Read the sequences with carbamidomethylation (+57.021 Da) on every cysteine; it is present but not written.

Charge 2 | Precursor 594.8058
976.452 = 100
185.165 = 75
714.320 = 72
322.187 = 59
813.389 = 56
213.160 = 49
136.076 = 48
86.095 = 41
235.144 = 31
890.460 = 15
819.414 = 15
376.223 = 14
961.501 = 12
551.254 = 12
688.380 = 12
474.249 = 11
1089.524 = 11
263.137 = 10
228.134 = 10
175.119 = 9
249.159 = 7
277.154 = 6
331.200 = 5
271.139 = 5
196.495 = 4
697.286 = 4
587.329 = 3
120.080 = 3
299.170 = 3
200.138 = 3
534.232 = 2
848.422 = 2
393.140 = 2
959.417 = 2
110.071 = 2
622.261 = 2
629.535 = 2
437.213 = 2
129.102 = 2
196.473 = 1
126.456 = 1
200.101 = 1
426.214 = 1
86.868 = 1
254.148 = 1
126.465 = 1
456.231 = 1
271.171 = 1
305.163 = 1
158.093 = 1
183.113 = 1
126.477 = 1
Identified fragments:
y1 +R 175.119
y2 +F 322.187
y3 +D 437.213
y4 +N 551.254
y5 +Y 714.320
y6 +V 813.389
y7 +Y 976.452
b2 +VL 213.160
b3 +Y 376.223
y1-NH3 158.093
y2-NH3 305.163
y4-NH3 534.232
y7-NH3 959.417
a2 185.165
YV-CO internal 235.144
LY-CO internal 249.159
YV internal 263.137
LY internal 277.154
YND internal 393.140
Imm-L/I 86.095
Imm-F 120.080
Imm-Y 136.076
Rank 1: VLYVYNDFR
Probability: 99%
Modified residues: none
Elemental formula: C57H81N13O15
Calculated monoisotopic mass: 1187.5975 Da
Mass error: -0.4 ppm
Backbone bonds with an ion: 7 of 8
From protein: FAD-binding domain-containing protein (SMACR_07304, A0A8S8ZJW4)

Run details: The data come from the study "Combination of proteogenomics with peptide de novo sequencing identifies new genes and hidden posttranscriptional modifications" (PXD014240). In terms of species, the sample is from Sordaria macrospora. Experimental condition: strain: R19027 (wild type); genotype: wild type; genome: PRJNA391581; material: mycelium; time: 7 days; medium: BMM liquid medium; method: trypsin digestion, pH 8. Cleaved with trypsin.